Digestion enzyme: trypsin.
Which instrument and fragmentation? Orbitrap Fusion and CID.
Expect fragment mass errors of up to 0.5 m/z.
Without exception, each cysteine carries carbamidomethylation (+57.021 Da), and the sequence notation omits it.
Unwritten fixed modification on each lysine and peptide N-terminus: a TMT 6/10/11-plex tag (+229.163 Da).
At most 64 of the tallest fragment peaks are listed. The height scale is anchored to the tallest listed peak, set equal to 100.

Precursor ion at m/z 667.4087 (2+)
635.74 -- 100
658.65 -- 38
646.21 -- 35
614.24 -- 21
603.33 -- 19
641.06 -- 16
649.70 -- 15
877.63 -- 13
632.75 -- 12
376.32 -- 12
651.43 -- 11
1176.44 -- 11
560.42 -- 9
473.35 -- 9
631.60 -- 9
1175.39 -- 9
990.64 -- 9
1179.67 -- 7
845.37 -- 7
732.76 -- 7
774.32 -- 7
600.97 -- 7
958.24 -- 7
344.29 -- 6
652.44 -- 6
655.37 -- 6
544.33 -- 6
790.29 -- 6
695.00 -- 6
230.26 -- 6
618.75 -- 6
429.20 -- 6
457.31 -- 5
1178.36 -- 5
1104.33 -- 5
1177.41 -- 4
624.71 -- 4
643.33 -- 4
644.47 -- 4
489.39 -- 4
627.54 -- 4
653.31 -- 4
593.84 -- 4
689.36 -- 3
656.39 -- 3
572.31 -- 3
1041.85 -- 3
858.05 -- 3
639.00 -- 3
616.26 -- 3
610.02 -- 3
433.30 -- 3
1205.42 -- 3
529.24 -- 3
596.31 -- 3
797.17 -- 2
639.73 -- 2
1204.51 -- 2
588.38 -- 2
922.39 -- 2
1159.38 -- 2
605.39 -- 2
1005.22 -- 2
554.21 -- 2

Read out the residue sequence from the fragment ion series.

The precursor sits at m/z 667.4087 with charge 2+, so the neutral mass is 1332.803 Da.

y series, reading in from the C-terminus, initial value water plus a proton (19.018):
y1 376.32: +357.30 = K(+229.16)
y2 489.39: +113.07 = L/I
y3 560.42: +71.03 = A
y4 689.36: +128.94 = E
y6 877.63: +188.27 = maybe G + M, or S + T; order not shown
y7 990.64: +113.01 = L/I
The gap from the last y ion to the whole peptide (MH+) is 343.17, which corresponds to N with the terminal +229.16

b series | from N-terminus | start H+ (1.007):
b1 344.29: +343.28 = N with the terminal +229.16
b2 457.31: +113.02 = L/I
b3 544.33: +87.02 = S
b5 774.32: +229.99 = maybe D + D, or E + T, or M + V; order not shown
b6 845.37: +71.05 = A
From: last b ion; to: whole peptide (MH+ - H2O); difference: 470.43 = maybe K(+229.16) + L/I; order not shown

Joining the ladders at b 544.33 and y 689.36: 101.13 = T

The peptide NLSTEALK is the match, with a theoretical mass of 1332.802 Da. The mass differences alone cannot distinguish L from I.

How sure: 99%
Ions assigned:
m/z 344.29: b1
m/z 376.32: y1
m/z 429.20: a2
m/z 457.31: b2
m/z 489.39: y2
m/z 544.33: b3
m/z 560.42: y3
m/z 627.54: b4-H2O
m/z 658.65: precursor-H2O²⁺
m/z 689.36: y4
m/z 774.32: b5
m/z 845.37: b6
m/z 877.63: y6
m/z 990.64: y7